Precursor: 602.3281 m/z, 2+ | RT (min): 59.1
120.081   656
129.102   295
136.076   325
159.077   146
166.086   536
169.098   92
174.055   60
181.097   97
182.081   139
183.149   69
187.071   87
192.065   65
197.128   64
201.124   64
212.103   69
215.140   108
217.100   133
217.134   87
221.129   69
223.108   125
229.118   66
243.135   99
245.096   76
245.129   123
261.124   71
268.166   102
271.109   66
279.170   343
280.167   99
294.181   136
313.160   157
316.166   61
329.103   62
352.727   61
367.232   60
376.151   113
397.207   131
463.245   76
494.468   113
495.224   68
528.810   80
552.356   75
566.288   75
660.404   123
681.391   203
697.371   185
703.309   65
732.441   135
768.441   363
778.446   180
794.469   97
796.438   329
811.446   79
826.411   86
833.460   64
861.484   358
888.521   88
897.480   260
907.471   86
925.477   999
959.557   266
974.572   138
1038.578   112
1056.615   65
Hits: {"M[Oxidation]PPKNLVELF": "almost certain"}
PTMs: oxidation on M1
Mass error: +3.9 ppm
Intensity explained: 52%
Bonds covered: 6 of 9
Protein: Integral membrane protein 2A (ITM2A, O43736)
Taxon: Homo sapiens
Measured neutral mass: 1202.642 Da
Peak identities:
120.08 → Imm-F
166.09 → y_1
181.10 → b_2-CH4SO
217.10 → a_2
245.10 → b_2
279.17 → y_2
463.25 → b_8++
528.81 → y_9++
681.39 → int PKNLVE
697.37 → b_6
732.44 → b_7-CH4SO
768.44 → a_7
796.44 → b_7
861.48 → b_8-CH4SO
907.47 → b_8-H2O
925.48 → b_8
959.56 → y_8
974.57 → b_9-CH4SO
1056.62 → y_9

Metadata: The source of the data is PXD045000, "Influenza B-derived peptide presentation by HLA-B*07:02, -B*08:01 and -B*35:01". Material from Homo sapiens was analysed. The sample: strain: C1R.B*35:01; material: B-lymphoblastoid cells; genotype: transfected with HLA-B*35:01; treatment: uninfected; extract: HLA class I peptides immunopurified with W6/32 antibody; fraction: pool 8. Proteolytic digestion was not part of the sample preparation. These spectra were measured on Q Exactive.